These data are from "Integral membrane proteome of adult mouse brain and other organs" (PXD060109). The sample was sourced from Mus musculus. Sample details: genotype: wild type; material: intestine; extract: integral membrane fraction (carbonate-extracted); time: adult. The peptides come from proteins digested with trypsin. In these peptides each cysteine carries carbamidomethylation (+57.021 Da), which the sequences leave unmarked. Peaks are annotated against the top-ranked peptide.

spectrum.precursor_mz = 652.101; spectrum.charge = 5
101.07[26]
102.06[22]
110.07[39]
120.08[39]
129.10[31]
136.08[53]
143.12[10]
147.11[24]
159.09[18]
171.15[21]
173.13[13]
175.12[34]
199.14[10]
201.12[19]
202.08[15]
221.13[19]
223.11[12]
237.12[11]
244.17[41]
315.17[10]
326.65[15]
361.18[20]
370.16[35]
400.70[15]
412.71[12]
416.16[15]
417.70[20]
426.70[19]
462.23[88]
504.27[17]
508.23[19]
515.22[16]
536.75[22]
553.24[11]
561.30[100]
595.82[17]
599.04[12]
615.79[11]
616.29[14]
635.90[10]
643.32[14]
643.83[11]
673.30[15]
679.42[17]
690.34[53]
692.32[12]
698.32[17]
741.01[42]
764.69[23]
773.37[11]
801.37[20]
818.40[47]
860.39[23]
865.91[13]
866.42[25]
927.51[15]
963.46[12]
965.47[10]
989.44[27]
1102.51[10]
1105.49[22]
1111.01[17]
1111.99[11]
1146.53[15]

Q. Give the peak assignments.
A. 101.07 -> imm(Q), 102.06 -> imm(E), 110.07 -> imm(H), 136.08 -> imm(Y), 159.09 -> imm(W), 173.13 -> internal SL-CO, 175.12 -> y1+, 201.12 -> internal SL, 223.11 -> y4-NH3++, 326.65 -> b5++, 361.18 -> y3+, 370.16 -> b6++, 400.70 -> y7-H2O++, 416.16 -> b3+, 417.70 -> b7-H2O++, 426.70 -> b7++, 462.23 -> y4+, 508.23 -> b8++, 515.22 -> b4+, 536.75 -> b9++, 561.30 -> y5+, 673.30 -> b11++, 690.34 -> y6+, 741.01 -> b18+++, 764.69 -> b19+++, 801.37 -> y7-NH3+, 818.40 -> y7+, 865.91 -> b14++, 1111.01 -> b18++, 1146.53 -> b19++

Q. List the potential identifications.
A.
1. HYDVHSLYGWSQTRPTYEAM[Oxidation]QEVTGER [very strong]

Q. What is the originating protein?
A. Sucrase-isomaltase, intestinal (Mgam, A0A571BF69), residues 1452 to 1478.

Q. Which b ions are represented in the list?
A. b3, b4, b5, b6, b7, b8, b9, b11, b14, b18 and b19.